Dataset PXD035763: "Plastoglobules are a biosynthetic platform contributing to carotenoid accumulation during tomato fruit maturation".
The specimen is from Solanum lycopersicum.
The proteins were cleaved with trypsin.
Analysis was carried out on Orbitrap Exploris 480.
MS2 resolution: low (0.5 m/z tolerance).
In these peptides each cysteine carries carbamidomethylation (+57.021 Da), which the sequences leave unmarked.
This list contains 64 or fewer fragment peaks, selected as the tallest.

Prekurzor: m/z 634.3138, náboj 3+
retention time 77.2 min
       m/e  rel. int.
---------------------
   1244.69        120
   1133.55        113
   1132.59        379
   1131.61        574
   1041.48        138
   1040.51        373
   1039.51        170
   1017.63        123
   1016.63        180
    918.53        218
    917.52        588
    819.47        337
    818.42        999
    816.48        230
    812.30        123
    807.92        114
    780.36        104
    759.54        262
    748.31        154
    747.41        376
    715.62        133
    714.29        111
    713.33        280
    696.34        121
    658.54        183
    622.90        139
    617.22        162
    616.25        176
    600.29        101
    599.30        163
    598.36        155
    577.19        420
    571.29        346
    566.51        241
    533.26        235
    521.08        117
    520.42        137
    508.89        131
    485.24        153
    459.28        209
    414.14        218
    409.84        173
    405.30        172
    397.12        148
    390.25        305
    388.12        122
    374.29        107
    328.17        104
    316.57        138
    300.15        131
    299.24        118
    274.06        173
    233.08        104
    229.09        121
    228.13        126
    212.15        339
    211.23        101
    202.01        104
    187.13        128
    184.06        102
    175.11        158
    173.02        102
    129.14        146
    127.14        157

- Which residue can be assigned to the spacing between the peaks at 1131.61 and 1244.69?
  Measured gap 113.08 versus residue mass 113.08: a match to leucine or isoleucine (L/I).

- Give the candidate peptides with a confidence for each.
  1. GDPNSDAIDVVADVKTER [99%]

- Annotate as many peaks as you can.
    818.42 y7
  917.52 y8
  1131.61 y10
  577.19 y16^3
  1132.59 y10 isotope
  747.41 y6
  819.47 y7 isotope
  759.54 y14^2
  566.51 y10^2
  533.26 y4 or b11-H2O^2
  816.48 y15^2
  918.53 y8 isotope
  459.28 y8^2
  658.54 y12^2
  1016.63 y9
  409.84 y7^2 or y11-H2O^3
  405.30 y3
  175.11 y1
  748.31 y6 isotope
  622.90 y11^2
  508.89 y9^2
  1017.63 y9 isotope
  1244.69 y11
  374.29 y6^2
  173.02 b2